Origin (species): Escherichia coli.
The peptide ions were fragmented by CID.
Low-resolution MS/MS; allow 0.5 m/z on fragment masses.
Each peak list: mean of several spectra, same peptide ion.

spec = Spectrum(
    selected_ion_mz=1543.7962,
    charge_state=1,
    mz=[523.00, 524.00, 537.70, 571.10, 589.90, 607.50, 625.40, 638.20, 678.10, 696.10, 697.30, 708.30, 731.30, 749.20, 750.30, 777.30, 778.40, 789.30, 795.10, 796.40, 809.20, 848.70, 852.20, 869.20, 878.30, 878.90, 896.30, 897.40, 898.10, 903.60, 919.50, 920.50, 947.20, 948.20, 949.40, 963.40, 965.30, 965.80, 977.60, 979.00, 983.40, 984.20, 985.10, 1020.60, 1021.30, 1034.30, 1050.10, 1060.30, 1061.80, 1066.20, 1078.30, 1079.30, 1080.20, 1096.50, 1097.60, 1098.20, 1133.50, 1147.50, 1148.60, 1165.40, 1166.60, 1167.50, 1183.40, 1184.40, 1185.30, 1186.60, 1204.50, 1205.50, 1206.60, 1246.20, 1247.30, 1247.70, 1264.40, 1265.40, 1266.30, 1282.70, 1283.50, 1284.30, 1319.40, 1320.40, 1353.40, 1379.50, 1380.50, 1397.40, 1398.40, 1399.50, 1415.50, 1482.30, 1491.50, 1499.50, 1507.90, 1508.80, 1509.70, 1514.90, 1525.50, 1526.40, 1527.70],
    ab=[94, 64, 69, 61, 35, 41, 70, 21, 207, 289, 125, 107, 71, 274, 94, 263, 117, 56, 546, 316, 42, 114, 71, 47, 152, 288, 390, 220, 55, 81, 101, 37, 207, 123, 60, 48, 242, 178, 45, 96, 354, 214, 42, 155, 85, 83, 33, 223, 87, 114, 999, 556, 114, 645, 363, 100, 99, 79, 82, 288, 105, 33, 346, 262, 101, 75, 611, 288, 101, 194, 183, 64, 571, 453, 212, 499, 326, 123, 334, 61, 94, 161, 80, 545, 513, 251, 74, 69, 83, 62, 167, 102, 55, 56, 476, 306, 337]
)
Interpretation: SHDALTAVTSLSVDK
P(correct): 0.99
Elemental formula: C65H110N18O25 | Calculated monoisotopic mass: 1542.7890 Da | Protein: Large ribosomal subunit protein bL32 (rpmF, P0A7N4) | Residues: 18-32 | Species: Escherichia coli | Order taken from the database: S1-H2, L5-A7
Fragment ions: 678.10 b7-H2O, 696.10 b7, 749.20 y7, 750.30 y7 13C, 777.30 b8-H2O, 778.40 b8-H2O 13C, 795.10 b8, 878.30 b9-H2O, 896.30 b9, 897.40 b9 13C, 965.30 b10-H2O, 983.40 b10, 1078.30 b11-H2O, 1079.30 b11-H2O 13C, 1096.50 b11, 1097.60 b11 13C, 1133.50 y11, 1165.40 b12-H2O, 1166.60 b12-H2O 13C, 1183.40 b12, 1184.40 b12 13C, 1204.50 y12, 1205.50 y12 13C, 1264.40 b13-H2O, 1265.40 b13-H2O 13C, 1282.70 b13, 1283.50 b13 13C, 1319.40 y13, 1320.40 y13 13C, 1379.50 b14-H2O, 1380.50 b14-H2O 13C, 1397.40 b14, 1398.40 b14 13C, 1525.50 p-H2O